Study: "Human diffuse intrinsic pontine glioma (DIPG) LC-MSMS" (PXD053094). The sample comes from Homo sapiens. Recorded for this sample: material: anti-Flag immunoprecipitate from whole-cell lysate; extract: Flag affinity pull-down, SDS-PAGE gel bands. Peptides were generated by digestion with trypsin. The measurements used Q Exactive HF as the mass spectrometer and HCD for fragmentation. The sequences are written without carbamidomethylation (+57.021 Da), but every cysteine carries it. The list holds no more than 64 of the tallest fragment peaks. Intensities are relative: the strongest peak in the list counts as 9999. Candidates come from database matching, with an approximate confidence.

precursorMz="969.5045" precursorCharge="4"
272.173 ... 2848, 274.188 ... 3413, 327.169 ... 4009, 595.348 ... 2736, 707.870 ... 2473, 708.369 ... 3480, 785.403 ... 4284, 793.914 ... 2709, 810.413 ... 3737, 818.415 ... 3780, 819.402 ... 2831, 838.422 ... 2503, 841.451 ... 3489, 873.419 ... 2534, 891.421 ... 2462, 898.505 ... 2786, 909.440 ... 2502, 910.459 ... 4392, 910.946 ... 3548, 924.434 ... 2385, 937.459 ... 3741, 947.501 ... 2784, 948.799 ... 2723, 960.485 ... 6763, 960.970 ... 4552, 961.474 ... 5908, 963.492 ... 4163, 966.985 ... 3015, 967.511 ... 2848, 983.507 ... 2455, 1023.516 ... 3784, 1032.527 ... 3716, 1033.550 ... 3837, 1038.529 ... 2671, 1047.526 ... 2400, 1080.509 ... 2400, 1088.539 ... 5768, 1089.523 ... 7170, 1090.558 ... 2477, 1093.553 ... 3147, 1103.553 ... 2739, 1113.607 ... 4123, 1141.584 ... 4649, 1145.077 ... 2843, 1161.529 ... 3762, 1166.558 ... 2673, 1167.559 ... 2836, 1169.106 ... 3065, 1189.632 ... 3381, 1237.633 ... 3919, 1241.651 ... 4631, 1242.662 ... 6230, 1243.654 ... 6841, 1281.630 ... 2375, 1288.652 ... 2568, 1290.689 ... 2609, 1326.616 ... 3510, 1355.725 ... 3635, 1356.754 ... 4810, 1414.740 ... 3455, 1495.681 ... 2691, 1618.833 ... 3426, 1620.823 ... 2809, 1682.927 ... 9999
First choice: SKLDQGGVIQDFINALDQLSNPELLFKDWSNDVR
Est. probability: 0.90
Elemental formula: C172H268N46O56
Bond coverage: 12 of 33
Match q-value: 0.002
Identified fragments:
mz,ion
1088.539,y18(2+)
1141.584,b11
910.459,y15(2+)
785.403,b8
963.492,b18-NH3(2+)
1237.633,y21(2+)
841.451,b16-H2O(2+)
1618.833,y13
274.188,y2
1169.106,b22-NH3(2+)
966.985,y16(2+)
1145.077,y19(2+)
1167.559,y9 isotope
898.505,b9
793.914,b15(2+)
1166.558,y9
1288.652,b12